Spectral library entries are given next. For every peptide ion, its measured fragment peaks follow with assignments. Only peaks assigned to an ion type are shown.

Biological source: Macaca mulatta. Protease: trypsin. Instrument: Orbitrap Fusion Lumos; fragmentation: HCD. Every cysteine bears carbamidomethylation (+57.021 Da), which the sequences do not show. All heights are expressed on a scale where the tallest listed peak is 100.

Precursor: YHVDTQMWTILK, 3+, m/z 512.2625
129.102 32 y1-H2O+
130.086 17 y1-NH3+
136.075 10 imm Y
147.113 31 y1+
159.092 60 imm W
187.144 7 y3++
197.129 10 TI-H2O internal
215.139 17 TI internal
260.197 43 y2+
270.124 9 WT-H2O internal
288.136 11 WT internal
299.635 7 b5-H2O++
301.130 48 b2+
373.282 22 y3+
400.199 28 b3+
419.174 9 MWT internal
474.329 73 y4+
515.230 27 b4+
598.263 29 b5-H2O+
616.277 25 b5+
642.404 8 y5-H2O+
660.409 100 y5+
726.319 21 b6-H2O+
727.309 11 b6-NH3+
744.332 58 b6+
791.451 58 y6+
847.375 8 a7+
875.370 15 b7+
Estimated confidence: very strong